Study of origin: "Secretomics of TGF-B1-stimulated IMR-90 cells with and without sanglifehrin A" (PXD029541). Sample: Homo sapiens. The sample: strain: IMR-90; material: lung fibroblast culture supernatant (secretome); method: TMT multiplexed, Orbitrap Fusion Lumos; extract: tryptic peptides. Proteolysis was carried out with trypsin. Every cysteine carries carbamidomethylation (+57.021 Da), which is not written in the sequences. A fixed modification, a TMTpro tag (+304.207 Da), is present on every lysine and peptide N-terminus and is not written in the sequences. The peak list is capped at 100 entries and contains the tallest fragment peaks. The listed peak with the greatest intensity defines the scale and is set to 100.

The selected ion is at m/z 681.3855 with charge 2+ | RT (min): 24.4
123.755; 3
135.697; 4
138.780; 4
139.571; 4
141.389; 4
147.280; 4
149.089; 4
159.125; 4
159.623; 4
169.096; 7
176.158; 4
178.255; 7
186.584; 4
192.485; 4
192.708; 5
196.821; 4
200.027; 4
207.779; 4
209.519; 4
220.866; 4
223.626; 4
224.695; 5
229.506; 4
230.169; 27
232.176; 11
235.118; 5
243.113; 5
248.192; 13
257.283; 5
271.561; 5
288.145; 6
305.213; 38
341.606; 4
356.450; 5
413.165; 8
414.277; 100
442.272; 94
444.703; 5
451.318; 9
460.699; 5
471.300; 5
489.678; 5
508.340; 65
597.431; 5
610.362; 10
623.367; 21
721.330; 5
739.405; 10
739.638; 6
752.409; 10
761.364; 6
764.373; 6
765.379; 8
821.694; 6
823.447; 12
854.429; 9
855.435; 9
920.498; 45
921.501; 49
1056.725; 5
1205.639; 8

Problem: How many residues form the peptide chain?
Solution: Residue count: 7.

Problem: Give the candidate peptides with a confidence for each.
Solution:
- HPAEN(deam)GK, probability 99%

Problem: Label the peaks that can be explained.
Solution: 451.318 -> y1 | 508.340 -> y2 | 623.367 -> y3 | 752.409 -> y4 | 823.447 -> y5 | 920.498 -> y6 | 442.272 -> b1 | 610.362 -> b3 | 739.405 -> b4 | 854.429 -> b5 | 414.277 -> a1 | 169.096 -> internal PA | 413.165 -> internal PAEN(deam) | 305.213 -> intact tag | 855.435 -> b5 M+1 | 921.501 -> y6 M+1

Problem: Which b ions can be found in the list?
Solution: b1, b3, b4 and b5.

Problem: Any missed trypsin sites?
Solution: Zero missed sites.

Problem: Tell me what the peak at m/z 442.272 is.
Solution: The ion observed at m/z 442.272 is b1. It represents the first residue (H), charge 1+.